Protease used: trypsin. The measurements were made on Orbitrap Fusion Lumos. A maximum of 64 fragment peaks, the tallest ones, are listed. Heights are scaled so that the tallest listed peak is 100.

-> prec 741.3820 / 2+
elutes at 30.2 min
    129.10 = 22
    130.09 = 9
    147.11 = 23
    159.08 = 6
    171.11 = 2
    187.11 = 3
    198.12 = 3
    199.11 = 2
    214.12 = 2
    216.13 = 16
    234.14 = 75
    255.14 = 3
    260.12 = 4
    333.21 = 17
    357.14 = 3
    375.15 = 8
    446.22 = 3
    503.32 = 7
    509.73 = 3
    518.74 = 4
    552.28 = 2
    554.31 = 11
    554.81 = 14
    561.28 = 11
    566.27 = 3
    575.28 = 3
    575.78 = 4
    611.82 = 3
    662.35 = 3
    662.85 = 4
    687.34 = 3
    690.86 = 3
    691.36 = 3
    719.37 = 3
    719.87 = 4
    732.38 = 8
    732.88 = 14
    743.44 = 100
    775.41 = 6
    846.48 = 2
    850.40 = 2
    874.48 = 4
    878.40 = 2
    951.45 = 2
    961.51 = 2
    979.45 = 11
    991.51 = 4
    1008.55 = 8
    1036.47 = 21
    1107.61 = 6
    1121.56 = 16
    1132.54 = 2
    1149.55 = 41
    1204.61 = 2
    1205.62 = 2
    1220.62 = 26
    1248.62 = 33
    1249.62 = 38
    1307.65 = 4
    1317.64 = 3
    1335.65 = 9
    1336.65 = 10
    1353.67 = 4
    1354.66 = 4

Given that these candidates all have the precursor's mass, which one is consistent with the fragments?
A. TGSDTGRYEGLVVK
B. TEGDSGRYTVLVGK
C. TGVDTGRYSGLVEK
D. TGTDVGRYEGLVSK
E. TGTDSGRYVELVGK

TGTDVGRYEGLVSK, listed as D.

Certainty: firm, 99%
Peak assignments: 234.14 -> y2, 1149.55 -> b11, 1249.62 -> b12+i, 1248.62 -> b12, 1220.62 -> a12, 147.11 -> y1, 129.10 -> y1-H2O, 1036.47 -> b10, 333.21 -> y3, 216.13 -> y2-H2O, 1121.56 -> a11, 732.88 -> prec-H2O^2+i, 554.81 -> y10^2+i, 554.31 -> y10^2, 979.45 -> b9, 1336.65 -> b13+i, 1335.65 -> b13, 130.09 -> y1-NH3, 1008.55 -> y9, 375.15 -> b4, 732.38 -> prec-H2O^2, 503.32 -> y5, 159.08 -> b2, 1107.61 -> y10, 662.85 -> y12^2+i, 575.78 -> b11^2+i, 1307.65 -> a13, 260.12 -> b3, 991.51 -> y9-NH3, 518.74 -> b10^2, 566.27 -> b11-H2O^2, 575.28 -> b11^2, 509.73 -> b10-H2O^2, 662.35 -> y12^2, 687.34 -> b7, 691.36 -> y13^2+i, 357.14 -> b4-H2O, 1317.64 -> b13-H2O, 611.82 -> y11^2, 187.11 -> int VS, 690.86 -> y13^2, 951.45 -> a9, 171.11 -> int GL, 1205.62 -> y11-NH3, 850.40 -> b8